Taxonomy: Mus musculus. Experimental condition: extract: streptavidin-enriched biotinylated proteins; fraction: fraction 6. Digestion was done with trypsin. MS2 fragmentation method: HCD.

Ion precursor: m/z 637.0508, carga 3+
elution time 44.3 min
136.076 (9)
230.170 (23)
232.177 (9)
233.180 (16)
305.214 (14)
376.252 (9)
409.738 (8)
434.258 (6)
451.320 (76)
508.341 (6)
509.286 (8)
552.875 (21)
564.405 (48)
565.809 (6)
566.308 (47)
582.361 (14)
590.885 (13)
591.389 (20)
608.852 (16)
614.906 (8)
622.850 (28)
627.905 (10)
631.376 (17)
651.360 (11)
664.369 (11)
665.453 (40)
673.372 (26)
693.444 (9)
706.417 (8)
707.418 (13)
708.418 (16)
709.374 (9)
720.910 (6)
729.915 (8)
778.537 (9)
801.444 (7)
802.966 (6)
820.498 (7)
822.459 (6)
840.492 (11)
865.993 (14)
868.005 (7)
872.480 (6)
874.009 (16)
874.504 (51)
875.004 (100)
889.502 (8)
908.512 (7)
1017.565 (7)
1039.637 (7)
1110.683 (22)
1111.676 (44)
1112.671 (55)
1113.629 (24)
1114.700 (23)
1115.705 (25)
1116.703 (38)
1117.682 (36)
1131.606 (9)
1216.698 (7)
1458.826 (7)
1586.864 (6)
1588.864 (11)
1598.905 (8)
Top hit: [+304.2071]-VREEAQNLTLK[+304.2071] (confidence 0.99)
Modified residues: a TMTpro tag on the N-terminus and a TMTpro tag on K11
Elemental formula: C71[13C]14H147N19[15N]4O25
Calculated mass: 1908.1290 Da
Precursor mass error: +0.8 ppm
Matched intensity: 33%
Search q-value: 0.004
Measured neutral mass: 1908.131 Da
Order taken from the database: V1-E4
Ion assignments:
305.21  intact tag
409.74  b(4)^2
451.32  y(1)
509.29  b(6)^2
564.41  y(2)
566.31  b(7)^2
622.85  b(8)^2
631.38  prec-NH3^3
664.37  b(9)-H2O^2
665.45  y(3)
673.37  b(9)^2
720.91  b(10)-H2O^2
729.92  b(10)^2
778.54  y(4)
801.44  b(4)-NH3
872.48  b(5)-NH3
889.50  b(5)
1017.57  b(6)
1131.61  b(7)
1458.83  b(10)